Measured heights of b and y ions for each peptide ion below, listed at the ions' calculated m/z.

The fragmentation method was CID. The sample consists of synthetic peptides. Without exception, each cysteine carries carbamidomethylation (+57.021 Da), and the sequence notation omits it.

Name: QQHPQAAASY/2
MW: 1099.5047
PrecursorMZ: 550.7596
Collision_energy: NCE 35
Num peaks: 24
182.081 35 y1
257.124 2 b2
269.113 95 y2
310.151 1 b5^2+
340.150 21 y3
345.670 3 b6^2+
381.188 9 b7^2+
394.183 14 b3
411.187 8 y4
416.707 35 b8^2+
422.701 1 y8^2+
460.223 100 b9^2+
482.225 6 y5
486.730 1 y9^2+
491.236 1 b4
610.283 1 y6
619.295 9 b5
690.332 16 b6
707.336 18 y7
761.369 42 b7
832.406 97 b8
844.395 4 y8
919.438 21 b9
972.453 1 y9

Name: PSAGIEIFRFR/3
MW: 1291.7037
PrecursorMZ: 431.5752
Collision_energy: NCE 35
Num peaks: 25
175.119 1 y1
185.092 4 b2
256.129 1 b3
313.151 1 b4
313.182 1 y4^2+
322.187 1 y2
369.724 9 y5^2+
426.235 1 b5
434.245 1 y6^2+
478.288 1 y3
486.269 1 b9^2+
490.787 1 y7^2+
519.298 18 y8^2+
554.817 73 y9^2+
555.277 73 b6
559.803 1 b10^2+
598.333 100 y10^2+
625.357 1 y4
668.361 1 b7
738.441 1 y5
815.430 1 b8
867.484 1 y6
971.531 1 b9
980.568 1 y7
1037.589 1 y8

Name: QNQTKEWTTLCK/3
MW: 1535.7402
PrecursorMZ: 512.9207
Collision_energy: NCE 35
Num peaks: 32
147.113 2 y1
210.617 2 y3^2+
243.109 8 b2
261.141 10 y4^2+
300.659 1 b5^2+
307.143 16 y2
311.665 12 y5^2+
365.180 6 b6^2+
371.167 5 b3
404.705 20 y6^2+
420.228 40 y3
458.220 23 b7^2+
469.226 11 y7^2+
472.215 5 b4
508.743 3 b8^2+
521.275 94 y4
533.273 47 y8^2+
559.267 3 b9^2+
583.797 50 y9^2+
600.310 4 b5
615.809 3 b10^2+
622.323 100 y5
647.827 55 y10^2+
695.825 17 b11^2+
704.848 25 y11^2+
729.353 4 b6
808.402 23 y6
915.432 2 b7
937.445 5 y7
1016.480 1 b8
1065.540 1 y8
1166.587 1 y9

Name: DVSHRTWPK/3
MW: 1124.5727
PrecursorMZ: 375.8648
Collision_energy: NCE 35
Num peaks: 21
147.113 1 y1
215.103 5 b2
244.166 1 y2
266.150 1 y4^2+
298.151 1 b5^2+
302.135 1 b3
344.200 2 y5^2+
348.675 1 b6^2+
412.730 5 y6^2+
430.245 1 y3
439.194 1 b4
441.714 2 b7^2+
456.246 100 y7^2+
490.241 2 b8^2+
505.780 2 y8^2+
531.293 1 y4
595.295 1 b5
687.394 1 y5
696.342 1 b6
824.453 1 y6
882.422 1 b7

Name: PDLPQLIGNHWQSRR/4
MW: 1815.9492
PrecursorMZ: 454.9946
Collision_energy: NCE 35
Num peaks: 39
140.089 1 y3^3+
166.114 1 y2^2+
175.119 1 y1
182.775 1 y4^3+
209.630 1 y3^2+
213.087 8 b2
290.488 1 y6^3+
326.171 9 b3
328.502 1 y7^3+
331.220 1 y2
347.509 5 y8^3+
366.699 4 y5^2+
385.204 34 y9^3+
418.252 3 y3
422.899 13 y10^3+
423.224 13 b4
435.228 4 y6^2+
465.585 1 y11^3+
492.250 24 y7^2+
497.936 32 y12^3+
520.760 84 y8^2+
535.630 15 y13^3+
543.291 1 b10^2+
546.311 1 y4
548.286 1 b14^3+
551.282 29 b5
577.302 100 y9^2+
633.844 54 y10^2+
636.330 2 b11^2+
664.366 26 b6
697.874 3 y11^2+
700.359 1 b12^2+
732.390 1 y5
746.400 4 y12^2+
777.451 1 b7
821.926 1 b14^2+
834.472 1 b8
860.456 1 y14^2+
948.515 1 b9

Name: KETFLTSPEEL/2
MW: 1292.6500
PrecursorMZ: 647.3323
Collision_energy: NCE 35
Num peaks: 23
258.145 4 b2
261.145 5 y2
310.176 1 b5^2+
359.193 5 b3
390.187 1 y3
404.216 1 b7^2+
452.742 1 b8^2+
487.240 84 y4
506.261 20 b4
517.264 4 b9^2+
574.272 96 y5
581.785 86 b10^2+
619.345 63 b5
675.320 33 y6
720.393 100 b6
788.404 20 y7
807.425 85 b7
904.477 2 b8
935.472 5 y8
1033.520 27 b9
1036.520 3 y9
1162.563 14 b10
1165.562 1 y10

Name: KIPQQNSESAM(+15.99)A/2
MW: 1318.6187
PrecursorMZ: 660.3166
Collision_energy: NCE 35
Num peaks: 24
237.090 13 y2
242.186 16 b2
308.127 4 y3
339.239 1 b3
355.203 1 b6^2+
395.159 10 y4
398.719 1 b7^2+
463.241 1 b8^2+
467.298 5 b4
524.202 5 y5
542.275 9 b10^2+
595.356 11 b5
611.234 9 y6
615.793 100 b11^2+
709.399 6 b6
725.277 5 y7
796.431 6 b7
853.336 7 y8
925.474 20 b8
981.394 2 y9
1012.506 10 b9
1078.447 91 y10
1083.543 33 b10
1191.531 2 y11

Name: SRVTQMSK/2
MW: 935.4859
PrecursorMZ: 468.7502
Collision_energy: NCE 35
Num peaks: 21
147.113 22 y1
222.632 2 b4^2+
234.145 28 y2
244.140 20 b2
247.126 3 y4^2+
286.661 5 b5^2+
297.649 3 y5^2+
343.209 12 b3
347.184 22 y6^2+
352.181 4 b6^2+
365.185 17 y3
395.697 14 b7^2+
425.234 27 y7^2+
444.257 19 b4
493.244 7 y4
572.315 40 b5
594.292 13 y5
693.360 30 y6
703.356 100 b6
790.388 72 b7
849.461 1 y7

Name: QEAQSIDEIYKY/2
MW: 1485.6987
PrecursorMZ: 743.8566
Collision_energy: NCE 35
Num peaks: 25
258.108 10 b2
310.176 50 y2
329.146 18 b3
457.204 10 b4
472.242 1 y7^2+
473.239 67 y3
544.236 11 b5
579.787 9 y9^2+
586.324 40 y4
615.306 8 y10^2+
653.320 37 b11^2+
657.320 10 b6
679.827 2 y11^2+
715.366 31 y5
772.347 9 b7
830.393 100 y6
901.390 9 b8
943.477 29 y7
1014.474 19 b9
1030.509 91 y8
1158.568 15 y9
1177.537 34 b10
1229.605 37 y10
1305.632 3 b11
1358.647 2 y11

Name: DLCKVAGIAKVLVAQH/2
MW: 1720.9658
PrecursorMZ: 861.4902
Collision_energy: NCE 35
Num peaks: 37
284.135 4 y2
355.172 24 y3
389.149 21 b3
429.231 2 b8^2+
433.266 1 y8^2+
454.241 21 y4
517.244 13 b4
518.319 3 y10^2+
567.325 26 y5
578.331 5 b11^2+
603.372 2 y12^2+
616.312 48 b5
666.393 19 y6
667.419 18 y13^2+
684.408 9 b13^2+
687.349 42 b6
744.371 19 b7
747.435 40 y14^2+
783.955 46 b15^2+
794.488 31 y7
803.977 82 y15^2+
857.455 1 b8
865.525 6 y8
928.492 25 b9
978.609 17 y9
1035.631 78 y10
1056.587 18 b10
1106.668 100 y11
1155.655 28 b11
1205.736 43 y12
1268.740 35 b12
1333.831 5 y13
1367.808 64 b13
1438.845 34 b14
1493.862 2 y14
1566.904 63 b15
1606.946 1 y15

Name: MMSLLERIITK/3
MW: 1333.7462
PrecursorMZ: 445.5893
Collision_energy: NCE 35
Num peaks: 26
147.113 1 y1
248.160 1 y2
263.088 9 b2
315.719 1 y5^2+
350.120 1 b3
361.245 1 y3
380.240 1 y6^2+
431.220 1 b7^2+
436.782 3 y7^2+
463.204 1 b4
474.329 1 y4
487.762 1 b8^2+
493.324 5 y8^2+
536.840 100 y9^2+
544.304 1 b9^2+
576.288 1 b5
594.828 1 b10^2+
602.360 62 y10^2+
630.430 1 y5
705.331 1 b6
759.472 1 y6
861.432 1 b7
872.556 1 y7
974.516 1 b8
985.640 1 y8
1087.600 1 b9